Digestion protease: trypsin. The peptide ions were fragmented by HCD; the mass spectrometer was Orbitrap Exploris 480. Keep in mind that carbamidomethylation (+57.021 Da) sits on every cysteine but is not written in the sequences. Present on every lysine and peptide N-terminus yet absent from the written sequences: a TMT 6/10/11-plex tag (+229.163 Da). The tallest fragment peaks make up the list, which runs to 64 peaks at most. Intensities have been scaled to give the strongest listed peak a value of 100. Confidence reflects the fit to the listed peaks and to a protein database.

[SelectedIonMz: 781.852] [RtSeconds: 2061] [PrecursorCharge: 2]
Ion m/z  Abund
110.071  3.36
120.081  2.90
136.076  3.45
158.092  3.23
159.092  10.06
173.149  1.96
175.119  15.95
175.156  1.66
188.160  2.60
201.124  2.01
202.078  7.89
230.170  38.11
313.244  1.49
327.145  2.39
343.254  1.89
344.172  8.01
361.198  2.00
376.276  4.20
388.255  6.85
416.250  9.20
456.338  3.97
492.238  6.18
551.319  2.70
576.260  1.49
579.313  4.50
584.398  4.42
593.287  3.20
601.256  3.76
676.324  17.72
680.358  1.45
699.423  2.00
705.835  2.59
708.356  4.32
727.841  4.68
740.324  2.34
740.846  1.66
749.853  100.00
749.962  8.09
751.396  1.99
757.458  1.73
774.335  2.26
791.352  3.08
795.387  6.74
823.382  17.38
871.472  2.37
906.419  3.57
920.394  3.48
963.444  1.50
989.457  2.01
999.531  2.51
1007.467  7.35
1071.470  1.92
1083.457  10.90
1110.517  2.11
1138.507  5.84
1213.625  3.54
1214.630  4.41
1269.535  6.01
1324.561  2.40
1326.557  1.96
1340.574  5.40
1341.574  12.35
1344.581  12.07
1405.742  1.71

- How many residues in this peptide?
  It contains 9 residues.

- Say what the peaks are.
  {"136.08": "imm. Y", "158.09": "y_1-NH3", "159.09": "imm. W", "175.12": "y_1", "230.17": "whole tag", "344.17": "y_2-NH3", "361.20": "y_2", "388.26": "a_1", "416.25": "b_1", "492.24": "y_3", "551.32": "a_2", "576.26": "y_4-NH3", "579.31": "b_2", "593.29": "y_4", "676.32": "y_5-CH4SO", "680.36": "a_3", "708.36": "b_3", "740.32": "y_5", "749.85": "p-CH4SO^2", "791.35": "y_6-CH4SO", "795.39": "a_4", "823.38": "b_4", "906.42": "b_5-CH4SO", "920.39": "y_7-CH4SO", "1007.47": "b_6-CH4SO", "1071.47": "b_6", "1083.46": "y_8-CH4SO", "1138.51": "b_7-CH4SO"}

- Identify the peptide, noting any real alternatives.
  {"WYEDM(ox)TMWR": "99%"}

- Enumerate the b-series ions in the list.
  b1, b2, b3, b4 and b6.

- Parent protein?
  Pyruvate dehydrogenase E1 component subunit alpha (pdhA, A0A1Z3VZI6, Chryseobacterium indologenes), residues 12 to 20 (other genes whose proteins hold it: 1).

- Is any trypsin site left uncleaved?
  No.

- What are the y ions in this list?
  y1, y2, y3, y4 and y5.